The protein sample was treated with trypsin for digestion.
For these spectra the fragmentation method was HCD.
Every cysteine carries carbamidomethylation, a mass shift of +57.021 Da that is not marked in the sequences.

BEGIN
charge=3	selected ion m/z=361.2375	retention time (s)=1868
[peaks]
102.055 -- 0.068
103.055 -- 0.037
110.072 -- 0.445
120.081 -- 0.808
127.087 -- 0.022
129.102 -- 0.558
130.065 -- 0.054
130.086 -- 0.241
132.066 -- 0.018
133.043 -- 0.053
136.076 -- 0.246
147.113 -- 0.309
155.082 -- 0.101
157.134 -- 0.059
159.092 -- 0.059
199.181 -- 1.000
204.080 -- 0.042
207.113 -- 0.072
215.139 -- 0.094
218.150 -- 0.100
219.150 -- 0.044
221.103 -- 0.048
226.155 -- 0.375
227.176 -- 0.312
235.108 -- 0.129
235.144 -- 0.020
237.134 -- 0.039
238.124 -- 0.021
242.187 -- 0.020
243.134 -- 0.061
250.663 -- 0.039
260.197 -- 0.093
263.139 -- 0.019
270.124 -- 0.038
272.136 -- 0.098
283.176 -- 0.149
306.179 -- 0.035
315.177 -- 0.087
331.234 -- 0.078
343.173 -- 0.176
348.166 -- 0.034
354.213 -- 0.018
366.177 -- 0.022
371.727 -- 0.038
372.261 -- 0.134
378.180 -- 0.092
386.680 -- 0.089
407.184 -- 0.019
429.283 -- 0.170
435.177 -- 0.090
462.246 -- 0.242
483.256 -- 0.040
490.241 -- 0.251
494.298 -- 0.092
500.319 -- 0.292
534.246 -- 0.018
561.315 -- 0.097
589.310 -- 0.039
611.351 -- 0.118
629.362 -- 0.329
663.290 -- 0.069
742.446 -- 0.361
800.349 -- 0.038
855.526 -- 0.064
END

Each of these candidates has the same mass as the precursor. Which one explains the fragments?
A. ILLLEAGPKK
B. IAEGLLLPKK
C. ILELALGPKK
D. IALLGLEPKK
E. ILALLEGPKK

ILLLEAGPKK, option A. b and y ion matches: 10 for A, 2 for B, 5 for C, 2 for D and 5 for E.

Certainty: 99%
Matched peaks:
102.055,imm E
129.102,y1-H2O
130.086,y1-NH3
147.113,y1
199.181,a2
227.176,b2
250.663,y5++
283.176,internal GPK
306.179,y6-H2O++
354.213,internal AGPK
371.727,y7++
372.261,y3
429.283,y4
500.319,y5
611.351,y6-H2O
629.362,y6
742.446,y7
855.526,y8